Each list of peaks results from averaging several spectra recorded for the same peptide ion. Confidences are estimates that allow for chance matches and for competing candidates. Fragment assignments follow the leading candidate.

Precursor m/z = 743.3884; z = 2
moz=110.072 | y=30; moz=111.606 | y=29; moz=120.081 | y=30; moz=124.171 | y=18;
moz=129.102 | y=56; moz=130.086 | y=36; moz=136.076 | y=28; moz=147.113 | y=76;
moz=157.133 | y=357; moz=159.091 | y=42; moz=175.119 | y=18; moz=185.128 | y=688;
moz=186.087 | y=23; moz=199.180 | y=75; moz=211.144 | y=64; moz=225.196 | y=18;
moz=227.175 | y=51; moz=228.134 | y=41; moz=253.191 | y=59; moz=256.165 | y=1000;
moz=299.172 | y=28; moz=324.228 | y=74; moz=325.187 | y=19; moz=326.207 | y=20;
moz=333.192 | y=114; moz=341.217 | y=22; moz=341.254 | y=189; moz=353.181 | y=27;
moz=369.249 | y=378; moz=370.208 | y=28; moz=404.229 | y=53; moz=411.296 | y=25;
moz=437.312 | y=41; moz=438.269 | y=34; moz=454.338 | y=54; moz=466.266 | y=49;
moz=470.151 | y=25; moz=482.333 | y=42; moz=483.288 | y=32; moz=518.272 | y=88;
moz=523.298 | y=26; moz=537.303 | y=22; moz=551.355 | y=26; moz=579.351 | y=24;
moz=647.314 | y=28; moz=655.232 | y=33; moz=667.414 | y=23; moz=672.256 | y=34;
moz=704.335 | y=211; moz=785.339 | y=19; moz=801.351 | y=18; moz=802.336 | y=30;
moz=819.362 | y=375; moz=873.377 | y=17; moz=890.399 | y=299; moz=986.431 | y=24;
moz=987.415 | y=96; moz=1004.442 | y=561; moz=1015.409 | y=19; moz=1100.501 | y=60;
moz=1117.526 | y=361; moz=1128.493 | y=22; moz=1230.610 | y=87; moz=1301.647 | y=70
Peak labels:
m/z 129.102: y(1)-H2O
m/z 130.086: y(1)-NH3
m/z 147.113: y(1)
m/z 157.133: a(2)
m/z 159.091: W immonium
m/z 185.128: b(2)
m/z 186.087: int NA
m/z 199.180: int LL-CO
m/z 227.175: int LL
m/z 228.134: int LN
m/z 256.165: b(3)
m/z 299.172: int LNA
m/z 333.192: y(2)
m/z 341.217: int LLN
m/z 341.254: a(4)
m/z 369.249: b(4)
m/z 404.229: y(3)
m/z 411.296: int LALL
m/z 454.338: a(5)
m/z 482.333: b(5)
m/z 518.272: y(4)
m/z 579.351: b(6)-NH3
m/z 647.314: y(5)
m/z 667.414: b(7)
m/z 704.335: y(6)
m/z 801.351: y(7)-H2O
m/z 802.336: y(7)-NH3
m/z 819.362: y(7)
m/z 873.377: y(8)-NH3
m/z 890.399: y(8)
m/z 986.431: y(9)-H2O
m/z 987.415: y(9)-NH3
m/z 1004.442: y(9)
m/z 1100.501: y(10)-NH3
m/z 1117.526: y(10)
m/z 1230.610: y(11)
m/z 1301.647: y(12)
Best hit: ALALLNAN[Deamidated]GENAWK
Match confidence: very strong
Mods: deamidation on N8
Molecular formula: C66H104N18O21
Matched intensity: 87%
Bonds covered: 12 of 13
Protein match: Phosphoribosylformylglycinamidine cyclo-ligase (purM, P08178)
Order not fixed by the main ion series: A1-L2

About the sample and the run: Organism(s): Escherichia coli. Precursors were fragmented using HCD.